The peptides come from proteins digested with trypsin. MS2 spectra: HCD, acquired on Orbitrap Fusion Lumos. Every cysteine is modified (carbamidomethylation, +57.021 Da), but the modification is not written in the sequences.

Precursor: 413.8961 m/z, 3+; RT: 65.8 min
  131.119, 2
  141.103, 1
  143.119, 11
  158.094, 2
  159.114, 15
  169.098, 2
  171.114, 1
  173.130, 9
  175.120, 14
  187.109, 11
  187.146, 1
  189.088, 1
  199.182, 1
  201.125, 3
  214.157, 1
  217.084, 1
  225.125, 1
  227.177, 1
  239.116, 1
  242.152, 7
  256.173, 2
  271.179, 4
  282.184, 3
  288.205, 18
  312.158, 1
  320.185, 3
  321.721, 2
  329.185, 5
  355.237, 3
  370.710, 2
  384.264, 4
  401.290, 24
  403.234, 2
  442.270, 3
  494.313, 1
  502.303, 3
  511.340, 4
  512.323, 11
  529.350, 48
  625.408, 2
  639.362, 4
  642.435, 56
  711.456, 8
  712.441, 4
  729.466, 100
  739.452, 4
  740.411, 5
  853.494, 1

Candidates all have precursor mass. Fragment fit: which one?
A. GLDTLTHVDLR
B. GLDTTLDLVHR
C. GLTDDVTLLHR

A. In terms of matched b and y ions, the counts are 10 for A, 5 for B and 3 for C.

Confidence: 0.99
Annotation: y1+ = 175.120, y2+ = 288.205, y3+ = 403.234, y4+ = 502.303, y5+ = 639.362, y5++ = 320.185, y6+ = 740.411, y6++ = 370.710, y7+ = 853.494, b2+ = 171.114, y1-NH3+ = 158.094, y2-NH3+ = 271.179, a2+ = 143.119